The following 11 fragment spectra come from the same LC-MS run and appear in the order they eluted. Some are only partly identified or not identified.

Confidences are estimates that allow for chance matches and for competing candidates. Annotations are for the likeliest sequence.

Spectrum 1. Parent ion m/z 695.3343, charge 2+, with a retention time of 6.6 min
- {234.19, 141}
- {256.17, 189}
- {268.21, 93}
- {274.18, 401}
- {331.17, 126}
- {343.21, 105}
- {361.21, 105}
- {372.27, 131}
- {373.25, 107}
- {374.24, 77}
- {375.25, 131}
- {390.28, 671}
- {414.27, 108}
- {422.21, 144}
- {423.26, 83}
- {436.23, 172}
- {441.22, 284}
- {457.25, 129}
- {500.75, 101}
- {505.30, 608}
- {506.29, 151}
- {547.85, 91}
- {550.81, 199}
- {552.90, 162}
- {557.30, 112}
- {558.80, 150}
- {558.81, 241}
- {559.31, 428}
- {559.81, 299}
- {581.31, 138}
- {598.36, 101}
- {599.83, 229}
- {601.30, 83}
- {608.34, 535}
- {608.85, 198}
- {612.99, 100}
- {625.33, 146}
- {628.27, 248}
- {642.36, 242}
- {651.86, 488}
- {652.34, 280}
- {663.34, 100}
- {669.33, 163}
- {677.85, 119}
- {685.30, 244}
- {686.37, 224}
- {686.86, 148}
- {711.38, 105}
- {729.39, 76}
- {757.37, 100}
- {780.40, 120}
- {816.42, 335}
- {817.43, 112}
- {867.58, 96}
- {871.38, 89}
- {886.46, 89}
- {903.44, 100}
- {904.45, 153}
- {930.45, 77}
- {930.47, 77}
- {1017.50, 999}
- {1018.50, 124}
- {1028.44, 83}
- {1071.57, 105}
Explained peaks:
- y10, 1017.50
- y4, 390.28
- y5, 505.30
- y12 2+, 608.34
- y13 2+, 651.86
- b3, 274.18
- y8, 816.42
- y6, 642.36
- y11 2+, 558.81
- b3-H2O, 256.17
- y5 isotope, 506.29
- y6-NH3, 625.33
- y2, 234.19
- y4-H2O, 372.27
- y10 isotope, 1018.50
- b6-NH3, 557.30
- y8 isotope, 817.43
- y7-H2O, 711.38
- y9, 930.45
- y7, 729.39
Putative IDs:
* SSVVSNSSHN[Deamidated]GVSK: 0.98
Modified residues: deamidation on N10
Molecular formula: C55H92N18O24
Order not shown by the fragments: G11-V12, S13-K14

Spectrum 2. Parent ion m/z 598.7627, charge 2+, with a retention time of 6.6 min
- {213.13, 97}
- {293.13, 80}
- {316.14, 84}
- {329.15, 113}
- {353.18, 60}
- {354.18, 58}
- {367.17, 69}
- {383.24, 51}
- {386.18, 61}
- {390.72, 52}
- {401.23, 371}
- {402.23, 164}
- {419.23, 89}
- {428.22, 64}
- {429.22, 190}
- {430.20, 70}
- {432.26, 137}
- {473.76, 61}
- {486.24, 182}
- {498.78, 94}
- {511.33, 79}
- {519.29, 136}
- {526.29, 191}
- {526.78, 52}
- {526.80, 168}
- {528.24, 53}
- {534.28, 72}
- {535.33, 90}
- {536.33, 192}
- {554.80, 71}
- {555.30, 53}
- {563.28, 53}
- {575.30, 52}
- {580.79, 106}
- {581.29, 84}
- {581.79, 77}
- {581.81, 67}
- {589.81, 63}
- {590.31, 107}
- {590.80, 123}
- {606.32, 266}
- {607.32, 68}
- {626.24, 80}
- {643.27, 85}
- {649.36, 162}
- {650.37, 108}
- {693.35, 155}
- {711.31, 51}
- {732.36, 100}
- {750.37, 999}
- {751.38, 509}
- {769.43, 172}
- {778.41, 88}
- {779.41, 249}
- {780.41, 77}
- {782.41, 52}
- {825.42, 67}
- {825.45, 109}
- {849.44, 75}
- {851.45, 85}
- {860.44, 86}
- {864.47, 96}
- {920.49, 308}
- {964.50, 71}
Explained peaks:
- y7, 750.37
- y7 isotope, 751.38
- y9, 920.49
- y5, 606.32
- b4-H2O, 429.22
- b5-H2O, 486.24
- y6, 693.35
- y3, 432.26
- y4, 519.29
- y7-H2O, 732.36
- a4, 419.23
- b3-H2O, 316.14
- y10 2+, 534.28
- y5 isotope, 607.32
- precursor-H2O 2+, 589.81
- a6, 563.28
Putative IDs:
* EM[Oxidation]GIGSSSQER: 0.99
Modified residues: oxidation on M2
Molecular formula: C45H77N15O21S
Order not shown by the fragments: G3-I4, Q9-R11

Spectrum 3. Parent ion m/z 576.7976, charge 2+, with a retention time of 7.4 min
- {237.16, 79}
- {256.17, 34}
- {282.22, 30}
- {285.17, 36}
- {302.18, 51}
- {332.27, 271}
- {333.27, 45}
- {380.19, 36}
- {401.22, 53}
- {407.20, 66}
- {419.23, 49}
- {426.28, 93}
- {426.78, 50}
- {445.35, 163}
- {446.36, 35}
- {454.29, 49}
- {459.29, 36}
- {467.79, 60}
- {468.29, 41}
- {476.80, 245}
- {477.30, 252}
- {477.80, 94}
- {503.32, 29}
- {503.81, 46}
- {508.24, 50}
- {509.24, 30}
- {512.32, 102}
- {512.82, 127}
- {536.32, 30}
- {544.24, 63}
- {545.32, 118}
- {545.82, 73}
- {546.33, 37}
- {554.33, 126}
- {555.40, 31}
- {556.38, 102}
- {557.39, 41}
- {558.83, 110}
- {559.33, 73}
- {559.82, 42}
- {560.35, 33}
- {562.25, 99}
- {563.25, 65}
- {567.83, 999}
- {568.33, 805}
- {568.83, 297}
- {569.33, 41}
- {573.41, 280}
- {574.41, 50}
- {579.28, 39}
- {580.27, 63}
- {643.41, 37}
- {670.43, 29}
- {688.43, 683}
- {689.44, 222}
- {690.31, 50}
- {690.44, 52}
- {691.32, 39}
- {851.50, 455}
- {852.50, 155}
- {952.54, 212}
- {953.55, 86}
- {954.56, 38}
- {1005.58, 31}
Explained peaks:
- precursor-H2O 2+, 567.83
- y5, 688.43
- y6, 851.50
- y4, 573.41
- y2, 332.27
- y7 2+, 476.80
- y5 isotope, 689.44
- y7, 952.54
- y3, 445.35
- y6 isotope, 852.50
- y8 2+, 512.32
- y4-NH3, 556.38
- b5-H2O, 562.25
- y6 2+, 426.28
- y7 isotope, 953.55
- b5, 580.27
- b3, 302.18
- y4 isotope, 574.41
- y4-NH3 isotope, 557.39
- y3 isotope, 446.36
- y8-H2O, 1005.58
- y5-H2O, 670.43
Putative IDs:
* EATYDQIK[Carbamidomethyl]K: 0.70

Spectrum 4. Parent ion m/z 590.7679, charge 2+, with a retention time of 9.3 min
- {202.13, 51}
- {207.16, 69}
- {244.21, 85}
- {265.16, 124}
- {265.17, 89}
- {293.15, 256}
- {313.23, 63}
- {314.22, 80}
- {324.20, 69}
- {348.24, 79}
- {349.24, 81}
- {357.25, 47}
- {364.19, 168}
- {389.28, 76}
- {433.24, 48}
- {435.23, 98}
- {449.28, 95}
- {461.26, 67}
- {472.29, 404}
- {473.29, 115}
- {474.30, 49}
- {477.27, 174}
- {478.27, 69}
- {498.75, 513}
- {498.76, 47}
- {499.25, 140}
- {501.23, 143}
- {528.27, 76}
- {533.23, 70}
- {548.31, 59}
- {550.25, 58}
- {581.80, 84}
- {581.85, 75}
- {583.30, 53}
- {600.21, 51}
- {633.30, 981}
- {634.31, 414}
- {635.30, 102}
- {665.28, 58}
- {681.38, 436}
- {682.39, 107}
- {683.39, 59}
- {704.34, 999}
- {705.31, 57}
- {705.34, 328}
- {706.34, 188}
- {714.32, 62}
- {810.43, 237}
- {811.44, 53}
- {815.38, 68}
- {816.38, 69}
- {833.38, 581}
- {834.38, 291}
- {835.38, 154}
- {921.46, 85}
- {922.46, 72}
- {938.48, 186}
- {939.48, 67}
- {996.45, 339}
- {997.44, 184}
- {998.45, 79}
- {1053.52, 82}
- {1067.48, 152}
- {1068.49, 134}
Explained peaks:
- y7, 704.34
- y6, 633.30
- y8, 833.38
- y9 2+, 498.75
- y6 isotope, 634.31
- y9, 996.45
- y8 isotope, 834.38
- y9 isotope, 997.44
- b4, 477.27
- y10, 1067.48
- y5, 473.29
- a4, 449.28
- y2, 244.21
- precursor-H2O 2+, 581.80
- b3, 348.24
- b4 isotope, 478.27
- y8-NH3, 816.38
- y8-H2O, 815.38
- b5, 548.31
- y7 isotope, 705.31
- y5 isotope, 474.30
Putative IDs:
* LAYEAC[Carbamidomethyl]GGN[Deamidated]PK: 0.90
Modified residues: carbamidomethylation on C6 and deamidation on N9
Molecular formula: C50H77N13O18S
Order not shown by the fragments: G7-N9, P10-K11

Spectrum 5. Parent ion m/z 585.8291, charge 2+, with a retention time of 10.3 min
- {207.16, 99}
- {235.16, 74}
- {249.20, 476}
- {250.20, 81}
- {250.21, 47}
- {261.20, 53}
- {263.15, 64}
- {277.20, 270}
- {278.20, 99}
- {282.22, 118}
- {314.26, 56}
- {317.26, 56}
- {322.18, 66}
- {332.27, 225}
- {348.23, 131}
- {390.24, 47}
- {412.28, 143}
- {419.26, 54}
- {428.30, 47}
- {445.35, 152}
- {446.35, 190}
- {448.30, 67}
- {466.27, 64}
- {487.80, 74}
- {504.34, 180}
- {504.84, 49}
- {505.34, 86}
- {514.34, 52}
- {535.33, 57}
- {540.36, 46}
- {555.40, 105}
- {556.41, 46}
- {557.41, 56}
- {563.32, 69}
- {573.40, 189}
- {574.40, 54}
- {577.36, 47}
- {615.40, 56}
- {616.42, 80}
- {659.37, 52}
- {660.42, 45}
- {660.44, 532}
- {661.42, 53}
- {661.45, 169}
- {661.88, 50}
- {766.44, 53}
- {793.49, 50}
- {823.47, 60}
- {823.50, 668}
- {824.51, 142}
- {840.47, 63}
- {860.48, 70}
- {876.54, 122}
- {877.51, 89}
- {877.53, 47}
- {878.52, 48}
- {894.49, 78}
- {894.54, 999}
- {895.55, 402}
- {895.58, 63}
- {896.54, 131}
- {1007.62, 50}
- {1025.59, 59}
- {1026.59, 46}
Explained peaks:
- y7, 894.54
- y6, 823.50
- y5, 660.44
- a2, 249.20
- y7 isotope, 895.55
- b2, 277.20
- y2, 332.27
- y4, 573.40
- y8 2+, 504.34
- y3, 445.35
- y6 2+, 412.28
- y6 isotope, 824.51
- b3, 348.23
- y7-H2O, 876.54
- y4-H2O, 555.40
- y2-H2O, 314.26
- y4 isotope, 574.40
- y5 isotope, 661.42
- y3-NH3, 428.30
Putative IDs:
* YLAYSQLK[Carbamidomethyl]K: 0.70

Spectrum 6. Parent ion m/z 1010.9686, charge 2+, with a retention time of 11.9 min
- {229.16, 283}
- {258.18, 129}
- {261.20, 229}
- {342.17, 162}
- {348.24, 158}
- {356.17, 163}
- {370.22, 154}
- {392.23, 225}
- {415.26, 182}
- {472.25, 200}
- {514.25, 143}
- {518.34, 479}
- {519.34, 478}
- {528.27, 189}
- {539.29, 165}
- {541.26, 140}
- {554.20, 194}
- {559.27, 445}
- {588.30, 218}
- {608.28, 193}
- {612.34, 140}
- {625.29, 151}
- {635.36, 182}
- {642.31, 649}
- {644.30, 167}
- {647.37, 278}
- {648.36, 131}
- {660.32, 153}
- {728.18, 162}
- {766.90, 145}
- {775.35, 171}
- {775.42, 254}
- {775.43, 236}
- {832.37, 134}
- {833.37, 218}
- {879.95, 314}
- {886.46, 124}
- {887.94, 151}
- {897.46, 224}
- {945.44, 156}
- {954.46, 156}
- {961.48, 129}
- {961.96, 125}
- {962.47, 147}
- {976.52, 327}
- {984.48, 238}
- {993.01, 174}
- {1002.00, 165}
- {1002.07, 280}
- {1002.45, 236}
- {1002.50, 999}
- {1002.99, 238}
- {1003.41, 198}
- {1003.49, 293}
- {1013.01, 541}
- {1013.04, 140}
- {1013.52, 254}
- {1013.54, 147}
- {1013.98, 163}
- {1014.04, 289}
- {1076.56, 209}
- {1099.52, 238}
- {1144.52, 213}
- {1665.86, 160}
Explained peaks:
- b6-H2O, 642.31
- y5, 518.34
- b5, 559.27
- b2, 229.16
- precursor-H2O 2+, 1002.07
- y6, 647.37
- b11-H2O, 1099.52
- y2, 261.20
- y10, 1076.56
- b4, 472.25
- b7 or y7, 775.35
- y3, 348.24
- b9, 945.44
- b6, 660.32
- b5-H2O, 541.26
- b8, 832.37
- y6 isotope, 648.36
- y18 2+, 961.48
- y8-H2O, 886.46
Putative IDs:
* VEENSTN[Deamidated]GLTAEQELGSNK: 0.95
Modified residues: deamidation on N7
Molecular formula: C81H133N23O37
Order not shown by the fragments: E3-N4, N7-G8, T10-Q13, L15-G16, N18-K19

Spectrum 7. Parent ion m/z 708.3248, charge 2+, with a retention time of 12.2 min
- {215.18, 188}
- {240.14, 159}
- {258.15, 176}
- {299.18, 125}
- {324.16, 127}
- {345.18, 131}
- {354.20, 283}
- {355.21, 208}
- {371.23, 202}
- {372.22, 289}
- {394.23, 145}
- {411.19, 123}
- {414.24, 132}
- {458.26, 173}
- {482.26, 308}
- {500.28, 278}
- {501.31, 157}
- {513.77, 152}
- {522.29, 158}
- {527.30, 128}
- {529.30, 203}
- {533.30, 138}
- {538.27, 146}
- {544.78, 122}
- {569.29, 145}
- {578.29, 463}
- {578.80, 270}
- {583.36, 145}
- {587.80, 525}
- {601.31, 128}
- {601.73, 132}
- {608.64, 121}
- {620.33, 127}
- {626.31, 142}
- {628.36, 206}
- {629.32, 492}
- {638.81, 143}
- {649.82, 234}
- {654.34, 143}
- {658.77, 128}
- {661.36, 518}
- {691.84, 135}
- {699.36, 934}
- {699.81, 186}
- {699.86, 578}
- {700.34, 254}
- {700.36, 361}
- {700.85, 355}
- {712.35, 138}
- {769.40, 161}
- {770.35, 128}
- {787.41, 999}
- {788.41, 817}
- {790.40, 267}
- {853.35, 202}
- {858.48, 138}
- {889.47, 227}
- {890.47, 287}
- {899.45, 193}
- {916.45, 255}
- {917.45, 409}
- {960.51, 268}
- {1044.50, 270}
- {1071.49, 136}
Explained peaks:
- y6, 787.41
- precursor-H2O 2+, 699.36
- b5, 629.32
- b4-H2O, 482.26
- b3, 372.22
- b3-H2O, 354.20
- b4, 500.28
- y8, 1044.50
- y7, 916.45
- b7, 889.47
- y7-NH3, 899.45
- a2, 215.18
- y6-H2O, 769.40
- y6 2+, 394.23
- y4, 527.30
Putative IDs:
* EIEQEPYNEHK: 0.98
Modified residues: none
Molecular formula: C61H90N16O23
Order not shown by the fragments: E1-E3, P6-Y7, N8-K11

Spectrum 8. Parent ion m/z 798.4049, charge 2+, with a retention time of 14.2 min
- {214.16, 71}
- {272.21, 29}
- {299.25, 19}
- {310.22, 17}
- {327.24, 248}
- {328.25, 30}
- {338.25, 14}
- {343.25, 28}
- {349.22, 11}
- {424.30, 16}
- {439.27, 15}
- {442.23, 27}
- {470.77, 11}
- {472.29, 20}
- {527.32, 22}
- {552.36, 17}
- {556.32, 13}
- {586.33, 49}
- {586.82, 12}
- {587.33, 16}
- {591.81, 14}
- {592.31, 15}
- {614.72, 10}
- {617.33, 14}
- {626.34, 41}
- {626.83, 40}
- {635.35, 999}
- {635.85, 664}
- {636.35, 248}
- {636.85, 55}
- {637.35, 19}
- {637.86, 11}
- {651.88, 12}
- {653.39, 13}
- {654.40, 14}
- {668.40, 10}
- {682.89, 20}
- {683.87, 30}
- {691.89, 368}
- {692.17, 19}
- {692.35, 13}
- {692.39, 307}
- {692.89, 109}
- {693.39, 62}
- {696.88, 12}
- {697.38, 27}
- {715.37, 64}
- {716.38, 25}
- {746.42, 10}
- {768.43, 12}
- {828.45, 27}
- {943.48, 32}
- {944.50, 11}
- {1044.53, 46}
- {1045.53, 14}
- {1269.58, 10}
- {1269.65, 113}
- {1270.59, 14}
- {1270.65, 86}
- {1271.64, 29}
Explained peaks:
- b6-H2O or y11 2+, 635.35
- y12 2+, 691.89
- b3, 327.24
- y11, 1269.65
- b2, 214.16
- y6, 715.37
- y5, 586.33
- y9, 1044.53
- y11-H2O 2+, 626.34
- y8, 943.48
- y2, 272.21
- y3, 343.25
- y6-H2O, 697.38
- y7, 828.45
- y6 isotope, 716.38
- y12-H2O 2+, 682.89
- y4, 472.29
- y9 isotope, 1045.53
- y11 isotope, 1270.59
- b7, 768.43
- y8 isotope, 944.50
Putative IDs:
* NVLPQTDIENEAPR: 0.99
Modified residues: none
Molecular formula: C67H110N20O25
Order not shown by the fragments: N1-V2, P4-Q5, P13-R14

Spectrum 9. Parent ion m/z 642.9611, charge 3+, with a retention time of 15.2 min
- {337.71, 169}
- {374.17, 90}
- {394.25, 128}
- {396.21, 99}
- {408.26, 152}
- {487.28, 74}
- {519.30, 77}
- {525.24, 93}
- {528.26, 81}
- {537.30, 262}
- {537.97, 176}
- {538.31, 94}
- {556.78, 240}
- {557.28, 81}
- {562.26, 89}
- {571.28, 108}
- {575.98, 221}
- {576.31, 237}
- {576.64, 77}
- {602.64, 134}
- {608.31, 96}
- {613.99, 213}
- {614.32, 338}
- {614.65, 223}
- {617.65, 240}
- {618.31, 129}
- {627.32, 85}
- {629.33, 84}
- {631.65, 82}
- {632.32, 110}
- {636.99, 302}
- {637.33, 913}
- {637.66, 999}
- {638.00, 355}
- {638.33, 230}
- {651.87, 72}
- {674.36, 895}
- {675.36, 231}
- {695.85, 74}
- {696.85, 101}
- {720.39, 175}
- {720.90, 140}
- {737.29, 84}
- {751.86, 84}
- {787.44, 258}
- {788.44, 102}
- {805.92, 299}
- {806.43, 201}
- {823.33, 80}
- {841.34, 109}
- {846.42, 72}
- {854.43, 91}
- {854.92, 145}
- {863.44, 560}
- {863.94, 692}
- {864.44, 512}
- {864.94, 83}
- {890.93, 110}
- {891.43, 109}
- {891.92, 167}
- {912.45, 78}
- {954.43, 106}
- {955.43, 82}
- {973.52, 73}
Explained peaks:
- precursor-H2O 3+, 637.33
- y5, 674.36
- y14 2+, 863.44
- y15 3+, 614.32
- y13 2+, 805.92
- y4, 537.30
- y6, 787.44
- y5 isotope, 675.36
- y11 2+, 720.39
- y3, 408.26
- b15 2+, 890.93
- b8, 841.34
- b9, 954.43
- y6 isotope, 788.44
- b4, 374.17
- b11 2+, 627.32
- b7-NH3, 737.29
- b9 isotope, 955.43
- y4-H2O, 519.30
- y7 2+, 487.28
- b12 2+, 695.85
- y7, 973.52
- y10 2+, 651.87
Putative IDs:
* SNN[Deamidated]GNHESLWIHEFNK: 0.90
* SNNGN[Deamidated]HESLWIHEFNK: 0.05
Modified residues: deamidation on N3
Molecular formula: C84H119N25O28
Order not shown by the fragments: E7-S8, F14-N15

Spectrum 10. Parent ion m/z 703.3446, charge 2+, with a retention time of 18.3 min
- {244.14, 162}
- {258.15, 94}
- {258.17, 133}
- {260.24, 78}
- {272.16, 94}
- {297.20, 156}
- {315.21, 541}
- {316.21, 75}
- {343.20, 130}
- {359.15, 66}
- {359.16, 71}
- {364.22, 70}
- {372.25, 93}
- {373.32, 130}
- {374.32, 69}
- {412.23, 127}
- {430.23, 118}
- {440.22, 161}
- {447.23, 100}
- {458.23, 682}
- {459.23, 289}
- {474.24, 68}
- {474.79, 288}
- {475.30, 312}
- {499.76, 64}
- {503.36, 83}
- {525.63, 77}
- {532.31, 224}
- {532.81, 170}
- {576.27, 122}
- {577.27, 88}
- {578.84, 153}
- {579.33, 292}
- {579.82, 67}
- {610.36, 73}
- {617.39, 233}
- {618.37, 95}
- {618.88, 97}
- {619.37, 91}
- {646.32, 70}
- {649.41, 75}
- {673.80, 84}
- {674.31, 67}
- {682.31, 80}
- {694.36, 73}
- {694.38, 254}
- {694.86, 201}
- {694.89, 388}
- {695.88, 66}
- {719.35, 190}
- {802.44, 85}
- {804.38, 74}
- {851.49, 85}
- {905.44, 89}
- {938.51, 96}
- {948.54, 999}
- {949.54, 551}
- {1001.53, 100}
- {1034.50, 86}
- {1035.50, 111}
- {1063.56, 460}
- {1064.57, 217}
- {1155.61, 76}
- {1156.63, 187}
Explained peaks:
- y8, 948.54
- b5, 458.23
- y8 isotope, 949.54
- a4, 315.21
- y9, 1063.56
- b5 isotope, 459.23
- y8 2+, 474.79
- precursor-H2O 2+, 694.38
- y5, 617.39
- y9 2+, 532.31
- y9 isotope, 1064.57
- b3, 244.14
- b5-H2O, 440.22
- b4, 343.20
- y3, 373.32
- a5, 430.23
- y5 isotope, 618.37
- y7, 851.49
- y2, 260.24
- y11 2+, 610.36
Putative IDs:
* GEGVDPSFDEIIK: 0.99
Modified residues: none
Molecular formula: C62H96N14O23
Order not shown by the fragments: G1-E2, S7-F8, D9-E10, I12-K13

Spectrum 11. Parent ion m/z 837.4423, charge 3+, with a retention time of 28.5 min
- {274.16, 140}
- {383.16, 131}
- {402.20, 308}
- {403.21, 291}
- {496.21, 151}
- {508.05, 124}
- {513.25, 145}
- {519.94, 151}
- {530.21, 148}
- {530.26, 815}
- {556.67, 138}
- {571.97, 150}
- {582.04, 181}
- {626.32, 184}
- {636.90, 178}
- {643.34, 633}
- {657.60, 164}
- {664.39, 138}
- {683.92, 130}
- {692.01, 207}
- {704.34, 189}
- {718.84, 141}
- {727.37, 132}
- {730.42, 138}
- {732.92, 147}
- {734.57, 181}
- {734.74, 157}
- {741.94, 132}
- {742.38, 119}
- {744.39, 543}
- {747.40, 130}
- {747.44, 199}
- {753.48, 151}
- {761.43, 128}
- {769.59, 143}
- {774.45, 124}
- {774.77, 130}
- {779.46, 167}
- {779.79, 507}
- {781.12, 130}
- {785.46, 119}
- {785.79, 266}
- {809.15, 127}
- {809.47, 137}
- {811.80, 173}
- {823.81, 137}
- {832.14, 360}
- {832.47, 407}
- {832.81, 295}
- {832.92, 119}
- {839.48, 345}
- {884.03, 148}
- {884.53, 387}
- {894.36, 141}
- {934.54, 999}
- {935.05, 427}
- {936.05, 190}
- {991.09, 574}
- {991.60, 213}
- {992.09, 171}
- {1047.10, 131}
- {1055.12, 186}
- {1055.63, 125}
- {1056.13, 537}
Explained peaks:
- y16 2+, 934.54
- b5, 530.26
- b6, 643.34
- y17 2+, 991.09
- b7, 744.39
- b15 2+, 839.48
- b4, 402.20
- y18 2+, 1055.12
- b6-NH3, 626.32
- y15 2+, 884.03
- b5-NH3, 513.25
- b7-NH3, 727.37
Putative IDs:
* SANEQITPVIFHNLIMDMVLPK: 0.90
Modified residues: none
Molecular formula: C113H184N28O32S2
Order not shown by the fragments: S1-E4, P8-I15, M16-K22

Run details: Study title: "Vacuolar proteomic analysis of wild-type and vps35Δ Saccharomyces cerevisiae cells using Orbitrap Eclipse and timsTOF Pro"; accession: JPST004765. Species: Saccharomyces cerevisiae. Vacuoles isolated from stationary-phase yeast cells; label-free LC-MS/MS acquired on Orbitrap Eclipse and timsTOF Pro for cross-validation. Enzyme: trypsin. Low-resolution MS/MS; allow 0.5 m/z on fragment masses.